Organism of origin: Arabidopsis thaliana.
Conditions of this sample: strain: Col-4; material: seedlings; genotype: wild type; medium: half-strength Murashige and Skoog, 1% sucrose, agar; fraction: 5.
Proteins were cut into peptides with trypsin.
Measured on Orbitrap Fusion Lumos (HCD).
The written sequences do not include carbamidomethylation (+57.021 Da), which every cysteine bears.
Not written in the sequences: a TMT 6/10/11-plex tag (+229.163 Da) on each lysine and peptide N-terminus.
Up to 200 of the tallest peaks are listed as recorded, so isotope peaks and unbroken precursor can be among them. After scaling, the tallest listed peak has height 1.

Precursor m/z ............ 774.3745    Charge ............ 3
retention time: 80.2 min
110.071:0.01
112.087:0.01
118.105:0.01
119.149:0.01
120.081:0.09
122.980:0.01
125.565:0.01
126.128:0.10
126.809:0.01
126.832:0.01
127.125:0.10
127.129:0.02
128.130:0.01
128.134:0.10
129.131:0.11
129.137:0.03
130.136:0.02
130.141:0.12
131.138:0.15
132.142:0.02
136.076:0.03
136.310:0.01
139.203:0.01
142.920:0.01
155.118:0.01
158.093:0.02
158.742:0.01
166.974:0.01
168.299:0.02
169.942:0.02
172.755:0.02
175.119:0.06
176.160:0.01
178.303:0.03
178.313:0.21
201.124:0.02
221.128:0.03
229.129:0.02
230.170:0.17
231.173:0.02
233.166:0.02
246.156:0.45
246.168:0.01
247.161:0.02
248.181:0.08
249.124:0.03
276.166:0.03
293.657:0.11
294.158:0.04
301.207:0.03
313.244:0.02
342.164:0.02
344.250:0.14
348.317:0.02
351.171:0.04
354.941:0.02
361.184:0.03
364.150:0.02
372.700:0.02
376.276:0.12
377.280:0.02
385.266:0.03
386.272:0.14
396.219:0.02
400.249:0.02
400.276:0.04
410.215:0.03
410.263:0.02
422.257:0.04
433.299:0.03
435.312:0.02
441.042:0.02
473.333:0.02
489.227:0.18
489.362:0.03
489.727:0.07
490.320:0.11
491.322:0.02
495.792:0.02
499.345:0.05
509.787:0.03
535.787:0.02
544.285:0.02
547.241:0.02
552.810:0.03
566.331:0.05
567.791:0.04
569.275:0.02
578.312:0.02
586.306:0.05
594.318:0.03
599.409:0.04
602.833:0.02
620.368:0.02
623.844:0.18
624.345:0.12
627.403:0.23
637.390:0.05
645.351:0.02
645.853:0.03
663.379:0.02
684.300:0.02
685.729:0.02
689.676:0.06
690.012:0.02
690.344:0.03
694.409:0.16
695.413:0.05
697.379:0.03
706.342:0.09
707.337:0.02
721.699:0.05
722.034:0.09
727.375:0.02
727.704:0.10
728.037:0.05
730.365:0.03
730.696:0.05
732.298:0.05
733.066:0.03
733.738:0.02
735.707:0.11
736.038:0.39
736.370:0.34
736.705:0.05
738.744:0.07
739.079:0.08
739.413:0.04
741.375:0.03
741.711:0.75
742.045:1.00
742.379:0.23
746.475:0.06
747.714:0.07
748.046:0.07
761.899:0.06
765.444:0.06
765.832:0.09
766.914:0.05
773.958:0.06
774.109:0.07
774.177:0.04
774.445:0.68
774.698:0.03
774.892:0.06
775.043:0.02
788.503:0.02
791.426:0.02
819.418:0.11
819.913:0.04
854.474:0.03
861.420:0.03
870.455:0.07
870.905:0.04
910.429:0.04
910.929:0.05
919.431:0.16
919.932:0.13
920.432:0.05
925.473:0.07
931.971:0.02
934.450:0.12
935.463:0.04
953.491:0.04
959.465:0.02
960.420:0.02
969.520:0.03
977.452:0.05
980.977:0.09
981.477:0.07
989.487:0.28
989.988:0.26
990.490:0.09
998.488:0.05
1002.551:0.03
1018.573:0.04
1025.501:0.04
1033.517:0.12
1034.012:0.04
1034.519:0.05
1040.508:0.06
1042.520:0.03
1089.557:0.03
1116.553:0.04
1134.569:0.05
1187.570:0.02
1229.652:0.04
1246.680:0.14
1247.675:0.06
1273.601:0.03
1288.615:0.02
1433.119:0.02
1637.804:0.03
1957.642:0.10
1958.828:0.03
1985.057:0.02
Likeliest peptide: AM(ox)GSNIDVTFDCAGFNK
Estimated probability: 90%
PTMs: oxidation on M2; Theoretical neutral mass: 2320.1233 Da; Precursor error: -9.3 ppm; Explained intensity: 19%; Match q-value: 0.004; From protein: Sorbitol dehydrogenase (SDH, Q9FJ95); Position in protein: 250-266; Organism: Arabidopsis thaliana; Observed mass: 2320.102 Da; Order not shown by the fragments: M2-N5
Fragment assignments: 120.081 is immonium F, 126.128 is reporter, 127.125 is reporter, 127.129 is reporter, 128.130 is reporter, 128.134 is reporter, 129.131 is reporter, 129.137 is reporter, 130.136 is reporter, 130.141 is reporter, 131.138 is reporter, 132.142 is reporter M+1, 230.170 is cleaved tag, 231.173 is cleaved tag M+1, 301.207 is b1, 376.276 is y1, 377.280 is y1 M+1, 490.320 is y2, 491.322 is y2 M+1, 620.368 is y3-NH3, 637.390 is y3, 694.409 is y4, 695.413 is y4 M+1, 706.342 is b5, 765.444 is y5, 791.426 is a6, 819.418 is b6, 870.455 is b7-CH4SO, 925.473 is y6, 934.450 is b7, 969.520 is b8-CH4SO, 1033.517 is b8, 1034.519 is b8 M+1, 1040.508 is y7, 1116.553 is b9-H2O, 1134.569 is b9, 1187.570 is y8, 1288.615 is y9